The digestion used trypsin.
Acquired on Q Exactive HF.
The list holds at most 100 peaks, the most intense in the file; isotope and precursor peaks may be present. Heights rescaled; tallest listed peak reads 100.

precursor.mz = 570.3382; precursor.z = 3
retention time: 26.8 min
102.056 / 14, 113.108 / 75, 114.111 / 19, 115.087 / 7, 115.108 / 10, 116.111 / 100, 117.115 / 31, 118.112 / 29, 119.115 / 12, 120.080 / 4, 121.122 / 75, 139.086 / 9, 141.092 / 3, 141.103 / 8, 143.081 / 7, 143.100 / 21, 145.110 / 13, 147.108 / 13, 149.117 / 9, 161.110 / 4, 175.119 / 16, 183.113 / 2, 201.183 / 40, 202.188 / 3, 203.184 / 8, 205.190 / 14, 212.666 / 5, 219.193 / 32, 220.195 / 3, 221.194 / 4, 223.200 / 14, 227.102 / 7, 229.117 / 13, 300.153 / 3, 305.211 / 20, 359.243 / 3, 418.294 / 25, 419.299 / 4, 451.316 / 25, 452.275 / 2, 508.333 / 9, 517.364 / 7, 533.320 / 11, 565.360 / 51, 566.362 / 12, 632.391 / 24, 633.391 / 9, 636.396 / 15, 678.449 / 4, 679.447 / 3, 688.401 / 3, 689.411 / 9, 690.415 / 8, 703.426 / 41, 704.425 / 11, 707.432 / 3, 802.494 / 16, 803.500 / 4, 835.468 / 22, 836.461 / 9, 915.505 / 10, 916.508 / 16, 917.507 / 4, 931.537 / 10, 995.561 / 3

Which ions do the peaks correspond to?
| m/z | ion |
|---|---|
| 451.316 | y(1) +K[+304.2054] |
| 508.333 | y(2) +G |
| 565.360 | y(3) +G |
| 636.396 | y(4) +A |
| 707.432 | y(5) +A |
| 418.294 | b(1) +[+304.2054]-I |
| 533.320 | b(2) +D |
| 632.391 | b(3) +V |
| 703.426 | b(4) +A |
| 802.494 | b(5) +V |
| 931.537 | b(6) +E |
| 300.153 | int. AVE |
| 102.056 | imm. E |
| 305.211 | tag ion |
| 113.108 | reporter ion |
| 114.111 | reporter ion |
| 115.108 | reporter ion |
| 116.111 | reporter ion |
| 117.115 | reporter ion |
| 118.112 | reporter ion |
| 119.115 | reporter ion |
| 121.122 | reporter ion |
| 419.299 | b(1)+i |
| 566.362 | y(3)+i |
| 633.391 | b(3)+i |
| 704.425 | b(4)+i |
| 803.500 | b(5)+i |

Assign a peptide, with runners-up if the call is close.
[+304.2054]-IDVAVEAAAGGK[+304.2054]
Reliability: firm

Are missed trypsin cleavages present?
None.

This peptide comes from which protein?
Dihydrolipoyl dehydrogenase (A0A3Q1EKF1), residues 288 to 299 (not unique: other genes encoding it, 1).

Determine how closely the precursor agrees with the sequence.
The error is -3.1 ppm, given a calculated m/z of 570.3400.